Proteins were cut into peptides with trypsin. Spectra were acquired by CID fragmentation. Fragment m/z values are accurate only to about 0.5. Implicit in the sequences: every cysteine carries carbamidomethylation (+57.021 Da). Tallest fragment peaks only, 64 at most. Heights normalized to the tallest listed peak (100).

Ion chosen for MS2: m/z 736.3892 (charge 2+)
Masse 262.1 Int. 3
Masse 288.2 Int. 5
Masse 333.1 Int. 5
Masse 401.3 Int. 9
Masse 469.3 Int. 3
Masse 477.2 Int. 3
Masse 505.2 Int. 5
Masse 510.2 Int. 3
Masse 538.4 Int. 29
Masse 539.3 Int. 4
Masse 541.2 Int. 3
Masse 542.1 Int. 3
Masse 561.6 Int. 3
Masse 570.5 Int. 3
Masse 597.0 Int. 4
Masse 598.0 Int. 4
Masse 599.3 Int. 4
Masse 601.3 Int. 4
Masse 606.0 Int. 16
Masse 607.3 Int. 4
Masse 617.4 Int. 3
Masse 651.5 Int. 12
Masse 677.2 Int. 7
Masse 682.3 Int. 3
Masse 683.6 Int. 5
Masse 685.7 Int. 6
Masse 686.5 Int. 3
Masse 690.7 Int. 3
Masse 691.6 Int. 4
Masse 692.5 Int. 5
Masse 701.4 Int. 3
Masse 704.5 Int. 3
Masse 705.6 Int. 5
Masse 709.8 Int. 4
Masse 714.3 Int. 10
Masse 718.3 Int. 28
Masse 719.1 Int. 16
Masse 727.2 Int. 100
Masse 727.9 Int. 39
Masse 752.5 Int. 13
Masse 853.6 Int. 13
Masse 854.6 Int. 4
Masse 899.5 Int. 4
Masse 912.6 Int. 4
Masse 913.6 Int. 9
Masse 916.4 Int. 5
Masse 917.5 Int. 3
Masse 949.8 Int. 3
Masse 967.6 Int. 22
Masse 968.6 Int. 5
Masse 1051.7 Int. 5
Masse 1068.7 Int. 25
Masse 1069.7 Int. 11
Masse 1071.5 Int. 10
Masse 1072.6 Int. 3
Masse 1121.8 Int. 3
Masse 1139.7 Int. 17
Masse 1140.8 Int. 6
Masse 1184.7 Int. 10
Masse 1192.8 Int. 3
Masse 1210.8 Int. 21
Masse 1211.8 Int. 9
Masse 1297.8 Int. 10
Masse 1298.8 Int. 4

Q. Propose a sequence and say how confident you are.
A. TCAATNTTLHLIR
Confidence in the match: very high, 99%
Next best: -

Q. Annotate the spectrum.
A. [(288.2, "y2 +IR"), (401.3, "y3 +L"), (538.4, "y4 +H"), (651.5, "y5 +L"), (752.5, "y6 +T"), (853.6, "y7 +T"), (967.6, "y8 +N"), (1068.7, "y9 +T"), (1139.7, "y10 +A"), (570.5, "y10++"), (1210.8, "y11 +A"), (606.0, "y11++"), (262.1, "b2 +TC"), (333.1, "b3 +A"), (505.2, "b5 +AT"), (1071.5, "b10"), (1184.7, "b11 +L"), (1297.8, "b12 +I"), (1192.8, "y11-H2O"), (601.3, "b6-H2O"), (916.4, "b9-H2O"), (477.2, "a5"), (727.2, "p-H2O++"), (539.3, "y4 isotope"), (854.6, "y7 isotope"), (968.6, "y8 isotope"), (1069.7, "y9 isotope"), (1072.6, "b10 isotope"), (1140.8, "y10 isotope"), (1211.8, "y11 isotope"), (1298.8, "b12 isotope")]

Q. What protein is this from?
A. Putative tRNA (cytidine(34)-2'-O)-methyltransferase (cspR, O31590), residues 25 to 37.

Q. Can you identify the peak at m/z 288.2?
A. The peak at m/z 288.2 belongs to y2, i.e. the last 2 residues (IR), charge 1+.

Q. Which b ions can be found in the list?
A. b2, b3, b5, b10, b11 and b12.

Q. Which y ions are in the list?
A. y2, y3, y4, y5, y6, y7, y8, y9, y10 and y11.